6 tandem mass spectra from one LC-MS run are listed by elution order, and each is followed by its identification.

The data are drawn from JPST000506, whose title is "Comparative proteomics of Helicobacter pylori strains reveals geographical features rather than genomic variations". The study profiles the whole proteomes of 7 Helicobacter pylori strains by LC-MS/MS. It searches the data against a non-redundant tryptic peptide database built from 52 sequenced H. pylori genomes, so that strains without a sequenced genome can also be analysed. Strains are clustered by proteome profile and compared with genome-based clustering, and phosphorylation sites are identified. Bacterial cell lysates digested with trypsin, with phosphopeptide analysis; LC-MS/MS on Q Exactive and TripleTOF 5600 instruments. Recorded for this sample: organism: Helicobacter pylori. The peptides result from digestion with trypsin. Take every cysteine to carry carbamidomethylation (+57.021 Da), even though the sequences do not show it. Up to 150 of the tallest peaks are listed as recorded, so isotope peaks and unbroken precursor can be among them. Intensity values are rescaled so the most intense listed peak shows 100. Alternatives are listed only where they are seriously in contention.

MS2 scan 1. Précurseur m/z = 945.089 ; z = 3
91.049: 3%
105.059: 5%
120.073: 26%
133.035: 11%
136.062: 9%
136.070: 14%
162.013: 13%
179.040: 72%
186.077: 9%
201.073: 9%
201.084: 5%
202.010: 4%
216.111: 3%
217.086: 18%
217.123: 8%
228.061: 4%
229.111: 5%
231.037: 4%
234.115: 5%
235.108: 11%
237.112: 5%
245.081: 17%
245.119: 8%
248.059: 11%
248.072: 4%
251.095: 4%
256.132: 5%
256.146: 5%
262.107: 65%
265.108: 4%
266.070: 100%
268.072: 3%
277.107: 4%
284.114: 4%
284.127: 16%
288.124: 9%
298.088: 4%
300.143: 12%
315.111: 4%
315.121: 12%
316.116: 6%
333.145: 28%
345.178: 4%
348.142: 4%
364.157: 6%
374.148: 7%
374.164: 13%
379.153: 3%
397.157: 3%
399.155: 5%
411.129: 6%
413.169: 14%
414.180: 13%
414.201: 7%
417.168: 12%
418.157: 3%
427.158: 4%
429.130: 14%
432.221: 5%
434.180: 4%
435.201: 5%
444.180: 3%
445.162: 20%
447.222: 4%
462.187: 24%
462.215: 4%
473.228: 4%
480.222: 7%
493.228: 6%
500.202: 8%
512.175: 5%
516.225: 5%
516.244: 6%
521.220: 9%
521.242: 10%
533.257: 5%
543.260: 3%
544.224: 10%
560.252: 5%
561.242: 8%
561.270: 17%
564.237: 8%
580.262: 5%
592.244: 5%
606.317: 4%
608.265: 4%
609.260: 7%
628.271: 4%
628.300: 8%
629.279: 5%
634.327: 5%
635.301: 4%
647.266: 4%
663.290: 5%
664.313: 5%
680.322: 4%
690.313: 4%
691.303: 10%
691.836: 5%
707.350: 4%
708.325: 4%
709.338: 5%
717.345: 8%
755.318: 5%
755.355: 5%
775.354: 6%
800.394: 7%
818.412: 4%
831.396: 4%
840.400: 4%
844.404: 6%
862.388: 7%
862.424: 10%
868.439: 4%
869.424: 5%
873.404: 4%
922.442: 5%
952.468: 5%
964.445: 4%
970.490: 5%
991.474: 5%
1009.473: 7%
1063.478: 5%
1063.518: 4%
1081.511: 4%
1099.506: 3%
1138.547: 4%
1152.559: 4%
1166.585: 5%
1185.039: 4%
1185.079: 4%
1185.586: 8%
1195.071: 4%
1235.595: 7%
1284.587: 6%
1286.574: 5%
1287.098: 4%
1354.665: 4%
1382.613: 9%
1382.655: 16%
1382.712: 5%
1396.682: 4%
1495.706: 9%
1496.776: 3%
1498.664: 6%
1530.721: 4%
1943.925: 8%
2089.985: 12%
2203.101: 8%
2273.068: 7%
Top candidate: FNAEVFPWESKPHPFEFITTYSC
Match confidence: 90%
Modifications: only the fixed ones | Matched intensity: 9%
Fragment assignments:
mz,ion
248.07,y2-H2O
411.13,y3-H2O
444.18,b4-H2O
512.18,y4-H2O
543.26,b5-H2O
561.27,b5
690.31,b6-H2O
691.30,b6-NH3
708.33,b6
991.47,b8
1063.48,y17++
1152.56,b19++
1286.57,y21++
1498.66,y12
2089.99,b17
2203.10,b18
2273.07,y18

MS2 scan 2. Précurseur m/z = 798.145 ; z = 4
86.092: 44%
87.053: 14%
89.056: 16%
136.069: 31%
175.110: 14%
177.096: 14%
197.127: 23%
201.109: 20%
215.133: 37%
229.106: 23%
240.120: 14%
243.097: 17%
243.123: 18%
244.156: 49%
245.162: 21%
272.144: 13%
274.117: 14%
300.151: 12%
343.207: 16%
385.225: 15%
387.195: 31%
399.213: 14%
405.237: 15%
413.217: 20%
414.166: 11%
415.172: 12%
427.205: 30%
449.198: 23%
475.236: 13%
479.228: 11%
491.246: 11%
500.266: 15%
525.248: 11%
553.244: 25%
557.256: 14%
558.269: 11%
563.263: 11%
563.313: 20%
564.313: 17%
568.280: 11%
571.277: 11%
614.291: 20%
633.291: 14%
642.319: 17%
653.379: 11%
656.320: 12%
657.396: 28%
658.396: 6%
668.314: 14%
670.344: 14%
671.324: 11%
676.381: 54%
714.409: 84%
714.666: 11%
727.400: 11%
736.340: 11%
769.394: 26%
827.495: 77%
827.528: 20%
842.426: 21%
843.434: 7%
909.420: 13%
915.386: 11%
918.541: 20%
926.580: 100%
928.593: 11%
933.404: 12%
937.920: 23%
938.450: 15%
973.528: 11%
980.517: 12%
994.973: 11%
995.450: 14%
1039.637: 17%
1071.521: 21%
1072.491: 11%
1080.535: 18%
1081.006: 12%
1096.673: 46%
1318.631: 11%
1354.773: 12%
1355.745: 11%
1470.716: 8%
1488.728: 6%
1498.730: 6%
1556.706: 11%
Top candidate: EISHFLNTQGHAYGFDGLNGLEILGYVPK
Match confidence: 90%
Modifications: none | Matched intensity: 10%
Fragment assignments:
mz,ion
563.31,y5
568.28,b15+++
614.29,b5
668.31,b12++
909.42,b16++
918.54,y8
937.92,b17++
1318.63,b12-NH3
1354.77,y13-H2O
1355.75,y13-NH3
1470.72,a13
1498.73,b13

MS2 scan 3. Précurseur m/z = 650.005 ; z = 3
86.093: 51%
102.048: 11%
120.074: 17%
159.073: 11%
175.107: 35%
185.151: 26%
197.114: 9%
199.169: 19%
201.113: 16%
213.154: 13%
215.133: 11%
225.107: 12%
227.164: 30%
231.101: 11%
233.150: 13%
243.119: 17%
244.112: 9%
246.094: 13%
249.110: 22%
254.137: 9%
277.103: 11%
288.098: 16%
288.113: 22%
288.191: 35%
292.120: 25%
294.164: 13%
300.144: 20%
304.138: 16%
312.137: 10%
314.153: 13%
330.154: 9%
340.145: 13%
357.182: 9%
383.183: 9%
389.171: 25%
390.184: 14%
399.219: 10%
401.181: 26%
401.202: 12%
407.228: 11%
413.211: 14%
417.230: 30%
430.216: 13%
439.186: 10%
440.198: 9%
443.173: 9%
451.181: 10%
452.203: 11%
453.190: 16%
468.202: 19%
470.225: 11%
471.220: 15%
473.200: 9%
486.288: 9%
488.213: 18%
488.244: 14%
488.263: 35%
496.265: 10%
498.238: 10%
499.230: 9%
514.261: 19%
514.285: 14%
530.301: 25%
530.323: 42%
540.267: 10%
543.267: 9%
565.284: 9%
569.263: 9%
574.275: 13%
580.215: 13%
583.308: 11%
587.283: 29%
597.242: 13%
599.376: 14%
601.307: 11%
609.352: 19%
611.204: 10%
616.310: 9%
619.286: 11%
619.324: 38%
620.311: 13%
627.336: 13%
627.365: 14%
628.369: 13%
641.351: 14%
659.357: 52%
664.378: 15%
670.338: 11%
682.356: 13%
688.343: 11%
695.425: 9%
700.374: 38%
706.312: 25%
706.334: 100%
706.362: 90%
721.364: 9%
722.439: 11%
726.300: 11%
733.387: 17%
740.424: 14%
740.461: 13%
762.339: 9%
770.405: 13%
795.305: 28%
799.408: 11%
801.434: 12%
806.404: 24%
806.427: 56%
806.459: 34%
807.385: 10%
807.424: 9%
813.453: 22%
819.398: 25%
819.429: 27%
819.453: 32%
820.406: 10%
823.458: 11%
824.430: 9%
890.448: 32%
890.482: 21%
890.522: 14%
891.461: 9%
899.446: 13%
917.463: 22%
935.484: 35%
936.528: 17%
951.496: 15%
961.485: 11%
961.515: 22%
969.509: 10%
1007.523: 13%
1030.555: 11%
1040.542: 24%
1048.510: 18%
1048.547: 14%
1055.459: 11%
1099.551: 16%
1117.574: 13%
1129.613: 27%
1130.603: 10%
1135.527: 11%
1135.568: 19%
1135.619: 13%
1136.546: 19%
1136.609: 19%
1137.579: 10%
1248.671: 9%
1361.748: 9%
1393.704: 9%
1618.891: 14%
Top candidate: IVSTGELISSAALSMALER
Match confidence: 90%
Modifications: none | Matched intensity: 15%
Fragment assignments:
mz,ion
601.31,y5-H2O
619.32,y5
688.34,y6-H2O
700.37,b7
706.36,y6
801.43,y7-H2O
819.43,y7
890.48,y8
961.52,y9
969.51,b10-H2O
1030.56,y10-H2O
1040.54,b11-H2O
1048.55,y10
1117.57,y11-H2O
1129.61,b12
1135.57,y11
1248.67,y12
1361.75,y13

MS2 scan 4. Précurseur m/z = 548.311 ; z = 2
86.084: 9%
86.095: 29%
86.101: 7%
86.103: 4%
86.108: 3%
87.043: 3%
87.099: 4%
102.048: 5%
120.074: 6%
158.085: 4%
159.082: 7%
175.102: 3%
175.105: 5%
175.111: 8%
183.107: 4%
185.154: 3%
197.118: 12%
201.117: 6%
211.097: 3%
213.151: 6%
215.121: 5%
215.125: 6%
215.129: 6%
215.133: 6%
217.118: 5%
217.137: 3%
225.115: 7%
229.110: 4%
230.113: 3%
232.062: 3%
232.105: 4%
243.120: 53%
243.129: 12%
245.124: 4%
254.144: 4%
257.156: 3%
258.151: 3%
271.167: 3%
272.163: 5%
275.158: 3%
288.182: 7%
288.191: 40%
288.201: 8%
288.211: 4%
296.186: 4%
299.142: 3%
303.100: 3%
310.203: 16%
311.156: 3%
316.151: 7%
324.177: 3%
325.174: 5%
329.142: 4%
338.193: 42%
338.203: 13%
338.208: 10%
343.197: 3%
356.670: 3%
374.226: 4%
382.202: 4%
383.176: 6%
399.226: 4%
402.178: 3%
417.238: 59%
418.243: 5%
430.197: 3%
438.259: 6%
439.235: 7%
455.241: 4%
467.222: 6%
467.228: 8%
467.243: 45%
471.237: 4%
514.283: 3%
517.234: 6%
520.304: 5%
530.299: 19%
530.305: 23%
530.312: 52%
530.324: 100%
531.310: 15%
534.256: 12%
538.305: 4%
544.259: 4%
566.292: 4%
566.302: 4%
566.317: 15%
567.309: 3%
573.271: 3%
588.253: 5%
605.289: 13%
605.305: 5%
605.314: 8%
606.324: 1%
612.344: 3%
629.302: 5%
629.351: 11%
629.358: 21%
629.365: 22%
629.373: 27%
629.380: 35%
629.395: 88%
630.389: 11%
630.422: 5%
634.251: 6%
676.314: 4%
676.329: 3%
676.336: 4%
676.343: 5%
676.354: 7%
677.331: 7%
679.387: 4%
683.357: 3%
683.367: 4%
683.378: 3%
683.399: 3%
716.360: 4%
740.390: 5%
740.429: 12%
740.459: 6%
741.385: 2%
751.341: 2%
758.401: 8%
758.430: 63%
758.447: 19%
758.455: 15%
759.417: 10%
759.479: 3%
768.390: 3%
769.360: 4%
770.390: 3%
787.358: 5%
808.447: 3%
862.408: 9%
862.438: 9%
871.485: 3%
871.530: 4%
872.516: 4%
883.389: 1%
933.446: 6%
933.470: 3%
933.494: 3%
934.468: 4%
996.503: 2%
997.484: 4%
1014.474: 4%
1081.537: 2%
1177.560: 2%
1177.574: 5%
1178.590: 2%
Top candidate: [-17.0265]-QLLEVIEIR
Match confidence: 99%
Modifications: cyclisation to pyroglutamate on the N-terminus | Matched intensity: 28%
Fragment assignments:
mz,ion
86.10,L/I immonium
257.16,y4-NH3++
288.20,y2
338.21,b3
399.23,y3-H2O
417.24,y3
418.24,y3 isotope
467.24,b4
530.32,y4
566.32,b5
629.40,y5
679.39,b6
740.43,y6-H2O
758.45,y6
808.45,b7
871.53,y7

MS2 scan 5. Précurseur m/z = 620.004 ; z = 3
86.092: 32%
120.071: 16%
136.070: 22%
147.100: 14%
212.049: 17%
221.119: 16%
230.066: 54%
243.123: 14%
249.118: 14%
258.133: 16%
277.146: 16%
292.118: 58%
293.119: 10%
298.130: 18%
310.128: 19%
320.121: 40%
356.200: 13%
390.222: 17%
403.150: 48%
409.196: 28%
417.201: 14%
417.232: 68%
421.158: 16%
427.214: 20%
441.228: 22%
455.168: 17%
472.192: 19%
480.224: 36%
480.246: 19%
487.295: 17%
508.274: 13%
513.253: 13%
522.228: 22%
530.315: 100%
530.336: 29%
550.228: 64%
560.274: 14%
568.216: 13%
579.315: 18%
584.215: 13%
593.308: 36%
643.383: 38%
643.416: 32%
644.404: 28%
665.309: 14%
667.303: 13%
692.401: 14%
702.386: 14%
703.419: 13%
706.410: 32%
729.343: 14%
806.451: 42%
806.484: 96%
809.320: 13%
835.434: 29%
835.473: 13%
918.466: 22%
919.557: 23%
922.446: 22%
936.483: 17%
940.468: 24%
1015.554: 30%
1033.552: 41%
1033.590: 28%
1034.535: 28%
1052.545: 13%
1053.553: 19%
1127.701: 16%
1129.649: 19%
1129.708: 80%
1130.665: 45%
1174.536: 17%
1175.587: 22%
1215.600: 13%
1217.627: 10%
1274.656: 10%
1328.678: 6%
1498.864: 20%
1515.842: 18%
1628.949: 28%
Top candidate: DNLEEKPLLYLLLER
Match confidence: 90%
Modifications: none | Matched intensity: 21%
Fragment assignments:
mz,ion
455.17,b4-NH3
487.30,int PLLY
530.34,y4
584.22,b5-NH3
643.42,y5
729.34,b6
806.48,y6
919.56,y7
922.45,b8-NH3
1034.54,b9-H2O
1052.55,b9
1129.71,y9
1498.86,y12-NH3
1628.95,y13

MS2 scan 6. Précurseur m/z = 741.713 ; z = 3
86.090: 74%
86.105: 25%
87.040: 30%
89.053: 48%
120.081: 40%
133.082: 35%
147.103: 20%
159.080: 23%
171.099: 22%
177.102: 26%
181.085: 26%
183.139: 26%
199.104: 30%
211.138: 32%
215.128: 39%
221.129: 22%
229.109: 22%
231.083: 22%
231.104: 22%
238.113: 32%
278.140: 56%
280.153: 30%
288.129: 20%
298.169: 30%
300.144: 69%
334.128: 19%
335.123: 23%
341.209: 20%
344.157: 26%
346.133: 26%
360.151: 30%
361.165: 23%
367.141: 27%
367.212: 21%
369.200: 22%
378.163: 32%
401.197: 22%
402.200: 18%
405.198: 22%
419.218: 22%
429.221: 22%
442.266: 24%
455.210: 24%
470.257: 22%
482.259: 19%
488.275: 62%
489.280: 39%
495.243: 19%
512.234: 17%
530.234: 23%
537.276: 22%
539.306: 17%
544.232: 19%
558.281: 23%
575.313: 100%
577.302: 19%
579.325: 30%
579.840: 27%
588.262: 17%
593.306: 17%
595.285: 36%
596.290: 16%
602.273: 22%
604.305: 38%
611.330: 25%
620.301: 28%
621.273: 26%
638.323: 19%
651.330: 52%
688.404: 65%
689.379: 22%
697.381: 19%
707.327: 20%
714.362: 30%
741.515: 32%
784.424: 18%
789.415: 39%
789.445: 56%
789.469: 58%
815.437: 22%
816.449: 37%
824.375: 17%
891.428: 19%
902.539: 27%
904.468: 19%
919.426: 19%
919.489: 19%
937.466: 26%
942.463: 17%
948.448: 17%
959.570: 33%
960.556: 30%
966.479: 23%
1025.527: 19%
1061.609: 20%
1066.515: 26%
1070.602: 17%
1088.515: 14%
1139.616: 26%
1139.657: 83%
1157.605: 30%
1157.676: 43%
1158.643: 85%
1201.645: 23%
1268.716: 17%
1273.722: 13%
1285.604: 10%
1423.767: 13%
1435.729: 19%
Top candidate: ADLFFTELEPTGLTLSPIMK
Match confidence: 90%
Modifications: none | Matched intensity: 19%
Fragment assignments:
mz,ion
120.08,F immonium
429.22,b4-H2O
575.31,y5
579.33,y11++
688.40,y6
789.45,y7
815.44,y15++
824.38,b7
902.54,y8
937.47,b8
959.57,y9
1066.52,b9
1139.66,y11-H2O
1157.68,y11
1268.72,y12-H2O